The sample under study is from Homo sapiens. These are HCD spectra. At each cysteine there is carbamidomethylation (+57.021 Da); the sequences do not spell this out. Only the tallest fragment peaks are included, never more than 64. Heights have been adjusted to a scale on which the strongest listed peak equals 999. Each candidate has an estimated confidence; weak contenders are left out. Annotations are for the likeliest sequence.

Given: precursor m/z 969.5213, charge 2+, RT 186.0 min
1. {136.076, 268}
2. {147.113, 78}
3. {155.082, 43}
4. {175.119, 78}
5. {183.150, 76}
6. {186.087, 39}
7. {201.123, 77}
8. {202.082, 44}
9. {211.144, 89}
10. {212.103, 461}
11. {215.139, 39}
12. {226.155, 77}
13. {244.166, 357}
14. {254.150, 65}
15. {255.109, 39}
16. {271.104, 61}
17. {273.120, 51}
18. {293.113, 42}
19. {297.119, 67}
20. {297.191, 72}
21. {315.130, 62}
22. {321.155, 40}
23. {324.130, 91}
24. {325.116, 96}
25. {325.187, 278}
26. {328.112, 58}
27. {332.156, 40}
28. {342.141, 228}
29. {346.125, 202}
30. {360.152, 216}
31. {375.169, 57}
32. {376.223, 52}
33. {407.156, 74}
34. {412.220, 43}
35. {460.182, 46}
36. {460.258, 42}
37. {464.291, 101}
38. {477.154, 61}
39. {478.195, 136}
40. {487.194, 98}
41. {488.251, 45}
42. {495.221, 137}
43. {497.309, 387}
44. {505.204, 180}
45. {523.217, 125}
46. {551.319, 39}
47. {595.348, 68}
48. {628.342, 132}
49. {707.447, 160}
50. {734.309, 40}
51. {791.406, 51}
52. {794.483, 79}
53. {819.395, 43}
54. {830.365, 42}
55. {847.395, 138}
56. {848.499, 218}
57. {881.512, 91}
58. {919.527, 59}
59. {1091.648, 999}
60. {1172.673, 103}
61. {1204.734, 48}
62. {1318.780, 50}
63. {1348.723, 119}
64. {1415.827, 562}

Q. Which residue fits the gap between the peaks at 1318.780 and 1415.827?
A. The gap amounts to 97.047; the matching residue is proline (P) at residue mass 97.053.

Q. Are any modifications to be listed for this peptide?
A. The answer is no.

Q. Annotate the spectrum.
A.
  147.11 y1 +K
  244.17 y2 +P
  497.31 y5 +PGV
  707.45 y7 +PL
  794.48 y8 +S
  881.51 y9 +S
  1091.65 y11 +PL
  1204.73 y12 +I
  1318.78 y13 +N
  1415.83 y14 +P
  360.15 b5
  523.22 b6 +Y
  734.31 b8 +PN
  847.40 b9 +I
  226.16 y2-H2O
  271.10 b4-H2O
  342.14 b5-H2O
  505.20 b6-H2O
  830.37 b9-NH3
  332.16 a5
  495.22 a6
  155.08 internal PG
  183.15 internal IP-CO
  186.09 internal GGA
  201.12 internal LS
  202.08 internal SGG
  211.14 internal IP
  212.10 internal PN
  254.15 internal PGV
  273.12 internal SGGA
  325.19 internal PNI
  375.17 internal YPN
  464.29 internal PLPGV
  488.25 internal YPNI
  595.35 internal PLSSPL
  136.08 immonium Y

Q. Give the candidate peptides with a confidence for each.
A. SSGGAYPNIPLSSPLPGVPK
Confidence: 0.99